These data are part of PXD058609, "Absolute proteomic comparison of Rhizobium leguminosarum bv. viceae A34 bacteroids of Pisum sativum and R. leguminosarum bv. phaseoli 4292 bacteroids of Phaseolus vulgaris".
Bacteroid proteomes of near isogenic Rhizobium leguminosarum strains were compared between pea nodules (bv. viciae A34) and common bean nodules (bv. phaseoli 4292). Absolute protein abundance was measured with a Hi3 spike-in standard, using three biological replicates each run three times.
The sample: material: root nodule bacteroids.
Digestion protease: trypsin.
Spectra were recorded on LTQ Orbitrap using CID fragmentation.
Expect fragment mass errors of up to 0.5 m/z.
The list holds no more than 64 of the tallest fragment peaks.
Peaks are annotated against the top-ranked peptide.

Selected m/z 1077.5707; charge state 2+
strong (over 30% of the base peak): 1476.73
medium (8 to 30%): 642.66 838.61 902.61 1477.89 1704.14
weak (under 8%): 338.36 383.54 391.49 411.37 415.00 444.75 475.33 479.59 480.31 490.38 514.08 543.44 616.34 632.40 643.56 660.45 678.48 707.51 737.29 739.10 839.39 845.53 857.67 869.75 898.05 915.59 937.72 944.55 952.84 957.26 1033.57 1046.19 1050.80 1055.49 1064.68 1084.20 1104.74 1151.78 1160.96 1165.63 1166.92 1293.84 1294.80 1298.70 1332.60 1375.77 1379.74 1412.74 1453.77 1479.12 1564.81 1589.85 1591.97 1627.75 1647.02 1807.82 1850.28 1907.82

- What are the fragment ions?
  737.29 is y(6), 838.61 is y(7) +T, 937.72 is y(8) +V, 1050.80 is y(9) +L, 1165.63 is y(10) +D, 1379.74 is y(12) +LT, 1476.73 is y(13) +P, 739.10 is y(13)++, 1589.85 is y(14) +I, 1647.02 is y(15) +G, 1704.14 is y(16) +G, 952.84 is y(18)++ +TV, 678.48 is b(7), 1104.74 is b(11), 1564.81 is b(15), 1033.57 is y(9)-NH3, 490.38 is b(5)-H2O, 660.45 is b(7)-H2O, 1298.70 is b(13)-H2O, 1477.89 is y(13) isotope

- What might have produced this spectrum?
  * YSTVGGIPLTDLVTM[Oxidation]GWVTK | confident, 99%

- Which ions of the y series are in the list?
  y6, y7, y8, y9, y10, y12, y13, y14, y15, y16 and y18.

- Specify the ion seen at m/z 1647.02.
  The ion y(15) accounts for m/z 1647.02: the last 15 residues (GIPLTDLVTMGWVTK), charge 1+.

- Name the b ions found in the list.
  b7, b11 and b15.

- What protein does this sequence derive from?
  Malate dehydrogenase (mdh, B5ZSS0, Rhizobium leguminosarum), residues 186 to 205.